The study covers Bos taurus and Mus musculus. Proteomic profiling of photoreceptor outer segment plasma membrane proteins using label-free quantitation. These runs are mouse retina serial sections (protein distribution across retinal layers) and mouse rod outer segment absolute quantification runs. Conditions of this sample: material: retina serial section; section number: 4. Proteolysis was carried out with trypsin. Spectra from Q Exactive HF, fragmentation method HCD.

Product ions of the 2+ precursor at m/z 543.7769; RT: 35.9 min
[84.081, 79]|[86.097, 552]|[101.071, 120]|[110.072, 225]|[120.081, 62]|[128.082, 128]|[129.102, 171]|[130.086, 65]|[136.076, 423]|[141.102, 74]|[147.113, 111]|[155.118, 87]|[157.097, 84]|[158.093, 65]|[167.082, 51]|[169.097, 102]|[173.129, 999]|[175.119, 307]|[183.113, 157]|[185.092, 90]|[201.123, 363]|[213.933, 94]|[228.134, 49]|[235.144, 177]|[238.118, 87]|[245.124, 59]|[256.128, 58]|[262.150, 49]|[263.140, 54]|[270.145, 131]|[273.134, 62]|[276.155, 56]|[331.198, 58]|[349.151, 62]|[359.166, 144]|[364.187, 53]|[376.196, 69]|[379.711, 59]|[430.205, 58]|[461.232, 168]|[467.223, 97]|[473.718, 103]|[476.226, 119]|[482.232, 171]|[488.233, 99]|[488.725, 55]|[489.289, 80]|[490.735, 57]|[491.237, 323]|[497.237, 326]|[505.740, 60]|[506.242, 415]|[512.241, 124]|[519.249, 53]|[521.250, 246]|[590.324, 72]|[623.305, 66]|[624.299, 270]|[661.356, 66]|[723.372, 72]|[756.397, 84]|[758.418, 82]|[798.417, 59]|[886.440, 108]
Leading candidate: TVYVYGQEK (99%)
Elemental formula: C50H75N11O16; Monoisotopic mass: 1085.5393 Da; Mass error: -0.1 ppm; Bonds covered: 6 of 8; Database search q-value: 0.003; Neutral mass: 1085.539 Da; Peptide ends: one end was not made by the enzyme; Stretches of unproven order: T1-V2, G6-Q7
Fragment assignments: 173.13 (a_2) | 136.08 (immonium Y) | 201.12 (b_2) | 624.30 (y_5) | 129.10 (y_1-H2O) | 461.23 (y_4) | 183.11 (b_2-H2O) | 101.07 (immonium Q) | 147.11 (y_1) | 84.08 (immonium K-NH3) | 723.37 (y_6) | 130.09 (y_1-NH3) | 349.15 (int YGQ) | 276.16 (y_2) | 364.19 (b_3)